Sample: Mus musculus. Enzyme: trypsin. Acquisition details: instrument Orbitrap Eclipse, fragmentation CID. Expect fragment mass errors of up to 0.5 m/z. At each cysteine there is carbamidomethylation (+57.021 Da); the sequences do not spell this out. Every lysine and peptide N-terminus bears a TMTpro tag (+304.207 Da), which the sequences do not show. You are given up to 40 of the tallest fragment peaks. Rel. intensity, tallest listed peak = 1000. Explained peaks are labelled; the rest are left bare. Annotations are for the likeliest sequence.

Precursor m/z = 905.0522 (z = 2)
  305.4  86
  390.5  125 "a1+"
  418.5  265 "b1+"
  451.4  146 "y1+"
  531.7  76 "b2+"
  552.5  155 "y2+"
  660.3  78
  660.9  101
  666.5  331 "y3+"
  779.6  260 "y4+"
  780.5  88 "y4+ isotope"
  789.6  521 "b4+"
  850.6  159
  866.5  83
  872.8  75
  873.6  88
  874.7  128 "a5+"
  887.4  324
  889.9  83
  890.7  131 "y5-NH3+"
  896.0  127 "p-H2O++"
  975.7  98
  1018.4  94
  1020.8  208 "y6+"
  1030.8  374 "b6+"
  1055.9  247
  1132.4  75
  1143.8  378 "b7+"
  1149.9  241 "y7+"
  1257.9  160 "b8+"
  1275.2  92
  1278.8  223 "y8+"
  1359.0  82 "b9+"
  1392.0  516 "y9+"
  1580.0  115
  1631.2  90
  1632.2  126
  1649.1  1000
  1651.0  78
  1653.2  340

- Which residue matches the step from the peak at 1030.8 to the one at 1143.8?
  Gap: 113.0 | Match: leucine or isoleucine (L/I) | Residue mass: 113.1

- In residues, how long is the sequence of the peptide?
  The peptide is 10 residues long.

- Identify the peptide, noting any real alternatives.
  {"ILEELQLNTK": 0.99}

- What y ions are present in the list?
  y1, y2, y3, y4, y6, y7, y8 and y9.

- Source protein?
  Recoverin (Rcvrn, P34057), residues 13 to 22.

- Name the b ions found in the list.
  b1, b2, b4, b6, b7, b8 and b9.